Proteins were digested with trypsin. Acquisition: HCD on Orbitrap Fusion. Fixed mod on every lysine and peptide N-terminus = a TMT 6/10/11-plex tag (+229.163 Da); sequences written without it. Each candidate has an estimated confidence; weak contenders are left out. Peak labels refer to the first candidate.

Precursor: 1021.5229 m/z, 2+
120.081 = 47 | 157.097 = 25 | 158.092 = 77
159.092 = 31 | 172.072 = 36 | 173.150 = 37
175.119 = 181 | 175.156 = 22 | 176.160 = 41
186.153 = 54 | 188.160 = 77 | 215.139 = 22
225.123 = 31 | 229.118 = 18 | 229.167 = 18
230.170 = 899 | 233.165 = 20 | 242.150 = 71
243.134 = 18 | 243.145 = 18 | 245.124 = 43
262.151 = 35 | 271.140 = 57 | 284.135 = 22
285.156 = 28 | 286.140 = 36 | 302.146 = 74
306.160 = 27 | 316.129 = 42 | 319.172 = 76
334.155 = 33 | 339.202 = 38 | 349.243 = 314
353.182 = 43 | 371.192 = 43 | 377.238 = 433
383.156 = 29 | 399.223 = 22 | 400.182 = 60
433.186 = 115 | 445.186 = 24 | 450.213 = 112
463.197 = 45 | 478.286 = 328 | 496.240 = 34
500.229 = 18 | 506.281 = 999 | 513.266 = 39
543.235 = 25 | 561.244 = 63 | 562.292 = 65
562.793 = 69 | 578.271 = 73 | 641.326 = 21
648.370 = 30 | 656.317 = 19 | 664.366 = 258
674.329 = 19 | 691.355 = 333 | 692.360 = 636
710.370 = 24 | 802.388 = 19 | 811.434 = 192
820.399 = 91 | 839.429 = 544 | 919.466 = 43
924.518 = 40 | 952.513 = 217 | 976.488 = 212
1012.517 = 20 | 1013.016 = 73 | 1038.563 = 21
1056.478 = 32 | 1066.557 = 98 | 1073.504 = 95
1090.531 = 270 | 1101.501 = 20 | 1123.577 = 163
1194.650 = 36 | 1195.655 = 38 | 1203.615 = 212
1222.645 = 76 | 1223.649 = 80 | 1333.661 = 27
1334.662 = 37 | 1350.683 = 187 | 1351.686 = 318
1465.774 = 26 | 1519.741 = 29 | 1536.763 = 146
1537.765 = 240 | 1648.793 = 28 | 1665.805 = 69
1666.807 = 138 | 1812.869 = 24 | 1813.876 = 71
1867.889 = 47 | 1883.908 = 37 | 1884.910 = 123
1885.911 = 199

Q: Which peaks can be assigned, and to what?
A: 175.119 y1; 262.151 y2; 319.172 y3; 450.213 y4; 578.271 y5; 691.355 y6; 820.399 y7; 919.466 y8; 976.488 y9; 1090.531 y10; 1203.615 y11; 1350.683 y12; 1536.763 y13; 1665.805 y14; 377.238 b1; 506.281 b2; 692.360 b3; 839.429 b4; 952.513 b5; 1066.557 b6; 1123.577 b7; 1222.645 b8; 1351.686 b9; 158.092 y1-NH3; 245.124 y2-NH3; 302.146 y3-NH3; 433.186 y4-NH3; 561.244 y5-NH3; 674.329 y6-NH3; 802.388 y7-H2O; 1073.504 y10-NH3; 1519.741 y13-NH3; 1334.662 b9-NH3; 349.243 a1; 478.286 a2; 664.366 a3; 811.434 a4; 924.518 a5; 1038.563 a6; 1194.650 a8; 1012.517 precursor-H2O^2+; 1013.016 precursor-NH3^2+; 157.097 internal-GV; 172.072 internal-NG; 215.139 internal-EL-CO; 225.123 internal-EL-H2O; 229.118 internal-VE; 242.150 internal-LQ; 243.134 internal-EL; 271.140 internal-NGV; 285.156 internal-ING; 286.140 internal-GVE; 306.160 internal-WF-CO; 316.129 internal-EW; 334.155 internal-WF; 353.182 internal-ELQ-H2O; 371.192 internal-ELQ; 399.223 internal-GVEL; 400.182 internal-NGVE; 445.186 internal-EWF-H2O; 463.197 internal-EWF; 120.081 F immonium; 159.092 W immonium; 230.170 cleaved tag; 1195.655 a8 isotope; 1223.649 b8 isotope; 1537.765 y13 isotope; 1666.807 y14 isotope

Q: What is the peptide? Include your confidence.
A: FEWFINGVELQMGSR
How sure: confident
Other contenders: -

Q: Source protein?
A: Titin (sls, Q9I7U4), residues 2522 to 2536.

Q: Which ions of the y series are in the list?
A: y1, y2, y3, y4, y5, y6, y7, y8, y9, y10, y11, y12, y13 and y14.